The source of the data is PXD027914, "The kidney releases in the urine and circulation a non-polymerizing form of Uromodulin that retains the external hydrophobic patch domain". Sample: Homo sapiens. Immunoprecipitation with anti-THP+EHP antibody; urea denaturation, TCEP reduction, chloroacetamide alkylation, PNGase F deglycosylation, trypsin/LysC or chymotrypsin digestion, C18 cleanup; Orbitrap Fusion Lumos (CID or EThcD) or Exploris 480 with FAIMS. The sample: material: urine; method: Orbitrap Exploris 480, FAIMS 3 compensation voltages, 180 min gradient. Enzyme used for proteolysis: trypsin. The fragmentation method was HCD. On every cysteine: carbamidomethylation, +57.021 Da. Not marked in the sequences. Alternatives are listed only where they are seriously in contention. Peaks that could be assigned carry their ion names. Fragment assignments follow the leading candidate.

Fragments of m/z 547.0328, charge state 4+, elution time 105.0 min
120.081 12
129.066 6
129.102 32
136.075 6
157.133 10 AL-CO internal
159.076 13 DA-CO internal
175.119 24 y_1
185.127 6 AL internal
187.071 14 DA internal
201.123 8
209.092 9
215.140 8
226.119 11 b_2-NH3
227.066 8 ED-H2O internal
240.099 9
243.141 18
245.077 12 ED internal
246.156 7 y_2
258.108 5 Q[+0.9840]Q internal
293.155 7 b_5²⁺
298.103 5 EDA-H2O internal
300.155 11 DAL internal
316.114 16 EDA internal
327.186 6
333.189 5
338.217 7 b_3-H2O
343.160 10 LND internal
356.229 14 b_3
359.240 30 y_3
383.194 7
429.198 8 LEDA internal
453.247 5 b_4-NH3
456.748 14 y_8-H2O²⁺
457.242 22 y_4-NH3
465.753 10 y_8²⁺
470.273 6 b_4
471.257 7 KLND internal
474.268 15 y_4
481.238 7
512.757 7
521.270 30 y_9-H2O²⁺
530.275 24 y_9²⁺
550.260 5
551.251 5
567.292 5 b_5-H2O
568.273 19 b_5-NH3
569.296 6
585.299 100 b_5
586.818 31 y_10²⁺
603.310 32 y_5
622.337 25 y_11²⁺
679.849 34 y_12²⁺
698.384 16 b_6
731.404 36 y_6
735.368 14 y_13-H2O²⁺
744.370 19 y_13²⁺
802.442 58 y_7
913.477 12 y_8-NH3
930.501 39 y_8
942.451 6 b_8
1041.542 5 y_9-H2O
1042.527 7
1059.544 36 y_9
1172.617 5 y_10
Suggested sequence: NKLNDLEDALQ[+0.9840]QAKEDLAR (prob. 98%)
Monoisotopic mass: 2184.1022 Da
Error: -0.1 ppm
Cleavages seen: 16 of 18
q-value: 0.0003
Protein match: Keratin, type II cytoskeletal 1 (KRT1, P04264)
Organism: Homo sapiens
Precursor neutral mass: 2184.102 Da
Order not fixed by the main ion series: N1-L3